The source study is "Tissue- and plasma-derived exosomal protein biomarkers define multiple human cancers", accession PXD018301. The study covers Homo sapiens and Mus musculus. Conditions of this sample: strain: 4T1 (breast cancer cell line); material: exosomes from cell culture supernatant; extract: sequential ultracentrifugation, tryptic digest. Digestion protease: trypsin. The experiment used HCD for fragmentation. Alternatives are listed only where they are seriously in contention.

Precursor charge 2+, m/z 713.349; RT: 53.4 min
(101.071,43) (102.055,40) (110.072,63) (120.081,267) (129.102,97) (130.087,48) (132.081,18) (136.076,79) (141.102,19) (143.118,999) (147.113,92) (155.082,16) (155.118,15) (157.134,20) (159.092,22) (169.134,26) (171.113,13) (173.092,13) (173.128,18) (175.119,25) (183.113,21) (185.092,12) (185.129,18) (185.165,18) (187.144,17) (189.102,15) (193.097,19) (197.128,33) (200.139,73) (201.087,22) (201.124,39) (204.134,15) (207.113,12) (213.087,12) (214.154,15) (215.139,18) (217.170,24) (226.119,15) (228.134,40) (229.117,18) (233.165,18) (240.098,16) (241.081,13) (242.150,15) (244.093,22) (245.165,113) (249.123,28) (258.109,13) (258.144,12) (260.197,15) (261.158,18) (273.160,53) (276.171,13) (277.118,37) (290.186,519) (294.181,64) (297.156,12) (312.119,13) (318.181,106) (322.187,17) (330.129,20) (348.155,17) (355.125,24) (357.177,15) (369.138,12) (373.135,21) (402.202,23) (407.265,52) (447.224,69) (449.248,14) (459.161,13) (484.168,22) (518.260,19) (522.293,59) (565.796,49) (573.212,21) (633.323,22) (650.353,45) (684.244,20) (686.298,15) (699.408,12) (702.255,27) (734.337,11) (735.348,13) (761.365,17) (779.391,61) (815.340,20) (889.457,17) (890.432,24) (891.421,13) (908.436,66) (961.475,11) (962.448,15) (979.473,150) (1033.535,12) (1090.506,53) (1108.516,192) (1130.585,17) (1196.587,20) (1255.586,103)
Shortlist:
  (+57.02)-LFEAEEQDLFK | probable, 85%
Modifications: carbamidomethylation on the N-terminus
Explained intensity: 73%
Cleavages seen: 10 of 10
Labelled peaks:
101.071  imm Q
102.055  imm E
120.081  imm F
129.102  y1-H2O
130.087  y1-NH3
143.118  a1
147.113  y1
171.113  b1
173.092  internal-EA-CO
201.087  internal-EA
201.124  internal-DL-CO
229.117  internal-DL
233.165  internal-LF-CO
240.098  internal-EQ-H2O
244.093  internal-QD
249.123  internal-FE-CO
258.109  internal-EQ
261.158  internal-LF
276.171  y2-H2O
277.118  internal-FE
290.186  a2
294.181  y2
312.119  internal-EAE-H2O
318.181  b2
330.129  internal-EAE
348.155  internal-FEA
355.125  internal-EQD-H2O
357.177  internal-QDL
373.135  internal-EQD
407.265  y3
447.224  b3
518.260  b4
522.293  y4
633.323  y5-NH3
650.353  y5
779.391  y6
890.432  y7-H2O
908.436  y7
962.448  y8-NH3
979.473  y8
1090.506  y9-H2O
1108.516  y9
1255.586  y10